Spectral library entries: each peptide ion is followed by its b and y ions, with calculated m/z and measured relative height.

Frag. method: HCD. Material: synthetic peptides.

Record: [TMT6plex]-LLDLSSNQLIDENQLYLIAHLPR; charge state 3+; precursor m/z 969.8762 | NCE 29
	982.583  100 (y8+)
	593.352  79 (y5+)
	1100.615  76 (b8+)
	1213.699  64 (b9+)
	1581.838  56 (y13+)
	819.520  54 (y7+)
	1095.667  50 (y9+)
	272.172  48 (y2+)
	1326.783  47 (b10+)
	706.436  46 (y6+)
	771.481  43 (b5+)
	684.449  42 (b4+)
	858.513  41 (b6+)
	522.315  38 (y4+)
	972.556  35 (b7+)
	571.365  34 (b3+)
	1337.769  32 (y11+)
	385.256  27 (y3+)
	1441.810  27 (b11+)
	1223.726  24 (y10+)
	343.254  23 (b1+)
	1694.922  22 (y14+)
	1466.811  16 (y12+)
	456.338  15 (b2+)
	175.119  13 (y1+)
	733.909  9 (y12++)
	1570.853  9 (b12+)
	669.388  8 (y11++)
	904.507  7 (y15++)
	1684.896  7 (b13+)
	847.965  6 (y14++)
	1318.729  6 (b21++)
	410.264  5 (y7++)
	491.795  5 (y8++)
	548.337  5 (y9++)
	612.367  5 (y10++)

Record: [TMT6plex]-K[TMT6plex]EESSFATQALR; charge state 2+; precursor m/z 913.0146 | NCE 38
	175.119  100 (y1+)
	733.898  76 (b9++)
	619.345  62 (b7++)
	769.417  62 (b10++)
	669.869  60 (b8++)
	587.428  50 (b1+)
	980.516  46 (y9+)
	583.827  37 (b6++)
	1238.601  37 (y11+)
	1109.559  35 (y10+)
	845.513  28 (b3+)
	1237.683  28 (b7+)
	825.959  25 (b11++)
	716.471  22 (b2+)
	1019.577  18 (b5+)
	359.240  17 (y3+)
	1166.646  17 (b6+)
	1338.731  17 (b8+)
	487.299  15 (y4+)
	893.484  15 (y8+)
	1466.789  15 (b9+)
	806.452  13 (y7+)
	288.203  12 (y2+)
	588.346  12 (y5+)
	659.383  12 (y6+)
	1537.826  10 (b10+)
	932.545  9 (b4+)

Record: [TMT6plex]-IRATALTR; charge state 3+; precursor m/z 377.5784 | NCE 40
	175.119  100 (y1+)
	343.254  23 (b1+)
	460.288  18 (y4+)
	389.251  16 (y3+)
	250.181  14 (b2++)
	276.167  13 (y2+)
	561.336  11 (y5+)
	371.742  10 (b5++)
	632.373  10 (y6+)
	428.284  5 (b6++)
	742.477  4 (b5+)
	394.741  3 (y7++)
	671.440  3 (b4+)
	285.700  2 (b3++)

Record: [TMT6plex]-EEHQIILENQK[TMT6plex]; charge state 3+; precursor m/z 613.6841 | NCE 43
	377.190  100 (b4++)
	625.314  45 (b3+)
	488.255  26 (b2+)
	313.161  18 (b3++)
	376.276  18 (y1+)
	433.732  12 (b5++)
	618.377  12 (y3+)
	753.373  11 (b4+)
	747.420  9 (y4+)
	504.334  8 (y2+)
	359.213  7 (b1+)
	860.504  7 (y5+)
	490.274  2 (b6++)
	866.457  2 (b5+)
	973.588  2 (y6+)

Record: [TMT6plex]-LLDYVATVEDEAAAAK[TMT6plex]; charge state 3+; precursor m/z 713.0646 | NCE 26
	447.313  100 (y2+)
	376.276  75 (y1+)
	518.350  72 (y3+)
	589.387  55 (y4+)
	904.534  32 (b6+)
	833.497  25 (b5+)
	660.424  23 (y5+)
	1005.582  22 (b7+)
	1104.650  17 (b8+)
	617.330  15 (y10++)
	734.429  9 (b4+)
	1233.693  9 (b9+)
	1033.536  8 (y8+)
	571.365  5 (b3+)